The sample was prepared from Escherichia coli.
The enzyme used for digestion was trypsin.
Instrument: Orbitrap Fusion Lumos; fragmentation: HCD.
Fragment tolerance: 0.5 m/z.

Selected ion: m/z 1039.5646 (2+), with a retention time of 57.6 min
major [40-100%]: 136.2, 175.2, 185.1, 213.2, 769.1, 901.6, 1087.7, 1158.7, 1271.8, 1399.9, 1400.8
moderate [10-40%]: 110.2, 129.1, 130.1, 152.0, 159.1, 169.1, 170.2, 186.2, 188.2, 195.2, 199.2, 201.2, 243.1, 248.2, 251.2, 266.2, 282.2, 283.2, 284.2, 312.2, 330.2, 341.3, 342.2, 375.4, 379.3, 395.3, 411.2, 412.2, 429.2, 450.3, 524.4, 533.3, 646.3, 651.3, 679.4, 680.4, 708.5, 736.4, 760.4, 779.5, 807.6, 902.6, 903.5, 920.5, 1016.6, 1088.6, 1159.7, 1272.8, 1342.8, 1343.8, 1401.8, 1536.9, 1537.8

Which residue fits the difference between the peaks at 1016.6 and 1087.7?
Observed 71.1, residue mass 71.0, matched to alanine (A).

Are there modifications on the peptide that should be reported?
No, nothing to report.

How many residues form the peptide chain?
21 residues long.

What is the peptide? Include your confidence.
1) VLESLHGALAADAALLSAAER [99%]

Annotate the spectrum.
175.2 [y1 +R], 375.4 [y3 +AE], 533.3 [y5 +SA], 646.3 [y6 +L], 901.6 [y9 +AAL], 1016.6 [y10 +D], 1087.7 [y11 +A], 1158.7 [y12 +A], 1271.8 [y13 +L], 1342.8 [y14 +A], 1399.9 [y15 +G], 1536.9 [y16 +H], 769.1 [y16++], 213.2 [b2 +VL], 342.2 [b3 +E], 429.2 [b4 +S], 679.4 [b6 +LH], 736.4 [b7 +G], 807.6 [b8 +A], 920.5 [b9 +L], 195.2 [b2-H2O], 411.2 [b4-H2O], 524.4 [b5-H2O], 185.1 [a2], 708.5 [a7], 779.5 [a8], 110.2 [imm. H], 902.6 [y9 isotope], 1088.6 [y11 isotope], 1159.7 [y12 isotope], 1272.8 [y13 isotope], 1343.8 [y14 isotope], 1400.8 [y15 isotope], 1537.8 [y16 isotope]

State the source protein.
Chaperone protein HscA (hscA, P0A6Z2), residues 539 to 559.